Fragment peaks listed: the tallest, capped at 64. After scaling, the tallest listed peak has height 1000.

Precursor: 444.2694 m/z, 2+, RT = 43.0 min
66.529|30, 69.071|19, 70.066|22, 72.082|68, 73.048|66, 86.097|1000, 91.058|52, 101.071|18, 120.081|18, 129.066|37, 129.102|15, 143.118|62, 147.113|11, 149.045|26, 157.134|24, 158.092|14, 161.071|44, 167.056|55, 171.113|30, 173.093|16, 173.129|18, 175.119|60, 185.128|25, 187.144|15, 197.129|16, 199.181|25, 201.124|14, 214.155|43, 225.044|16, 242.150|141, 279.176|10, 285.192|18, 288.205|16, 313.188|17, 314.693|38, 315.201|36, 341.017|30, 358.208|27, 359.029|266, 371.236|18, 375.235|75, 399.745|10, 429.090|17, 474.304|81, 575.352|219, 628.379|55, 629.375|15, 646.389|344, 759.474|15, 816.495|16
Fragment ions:
| m/z | ion |
|---|---|
| 175.119 | y(1)+ +R |
| 288.205 | y(2)+ +L |
| 375.235 | y(3)+ +S |
| 474.304 | y(4)+ +V |
| 575.352 | y(5)+ +T |
| 646.389 | y(6)+ +A |
| 759.474 | y(7)+ +I |
| 816.495 | y(8)+ +G |
| 129.066 | b(2)+ +AG |
| 242.150 | b(3)+ +I |
| 313.188 | b(4)+ +A |
| 158.092 | y(1)-NH3+ |
| 358.208 | y(3)-NH3+ |
| 279.176 | y(5)-H2O++ |
| 628.379 | y(6)-H2O+ |
| 314.693 | y(6)-H2O++ |
| 371.236 | y(7)-H2O++ |
| 399.745 | y(8)-H2O++ |
| 101.071 | a(2)+ |
| 214.155 | a(3)+ |
| 285.192 | a(4)+ |
| 143.118 | GI-CO internal |
| 157.134 | IA-CO internal |
| 171.113 | GI internal |
| 173.093 | AT internal |
| 173.129 | TV-CO internal |
| 185.128 | IA internal |
| 201.124 | TV internal |
| 72.082 | imm. V |
| 86.097 | imm. L/I |
Ranked matches:
* AGIATVSLR (very strong)
Modifications: none | Molecular formula: C38H70N12O12 | Theoretical neutral mass: 886.5236 Da | Error: +0.7 ppm | Matched intensity: 76% | Bonds covered: 8 of 8 | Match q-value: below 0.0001 | Taxon: Paracoccus denitrificans | Precursor neutral mass: 886.524 Da | Stretches of unproven order: none

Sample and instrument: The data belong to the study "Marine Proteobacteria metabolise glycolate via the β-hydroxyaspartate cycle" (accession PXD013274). This sample is of Paracoccus denitrificans PD1222 origin. Sample details: strain: PD1222; material: cells; time: mid-exponential phase; extract: SDS lysate, tryptic peptides (SP3). Peptides were generated by digestion with trypsin. For these measurements the instrument was Q Exactive.